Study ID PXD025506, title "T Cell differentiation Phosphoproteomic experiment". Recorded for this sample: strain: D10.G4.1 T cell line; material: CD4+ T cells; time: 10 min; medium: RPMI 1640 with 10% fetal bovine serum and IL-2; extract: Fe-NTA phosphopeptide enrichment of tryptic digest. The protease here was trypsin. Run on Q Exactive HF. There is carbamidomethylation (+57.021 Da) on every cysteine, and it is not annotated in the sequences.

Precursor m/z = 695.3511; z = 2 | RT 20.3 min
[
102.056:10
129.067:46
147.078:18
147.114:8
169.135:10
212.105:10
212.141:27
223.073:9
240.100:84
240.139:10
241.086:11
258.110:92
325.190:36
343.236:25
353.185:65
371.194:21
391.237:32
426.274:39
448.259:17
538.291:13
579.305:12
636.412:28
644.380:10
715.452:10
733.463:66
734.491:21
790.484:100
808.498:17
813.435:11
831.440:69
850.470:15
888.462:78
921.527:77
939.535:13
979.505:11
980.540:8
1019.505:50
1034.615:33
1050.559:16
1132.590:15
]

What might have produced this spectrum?
EQIMGPPIT(ph)PVK (confident)

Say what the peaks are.
ion	m/z
y1	147.114
y3	343.236
y7	831.440
y8	888.462
y9	1019.505
y10	1132.590
b2	258.110
b3	371.194
y4-98	426.274
y6-98	636.412
y7-98	733.463
y7-18	813.435
y8-98	790.484
y9-98	921.527
y10-98	1034.615
b2-18	240.100
b2-17	241.086
b3-18	353.185
a1	102.056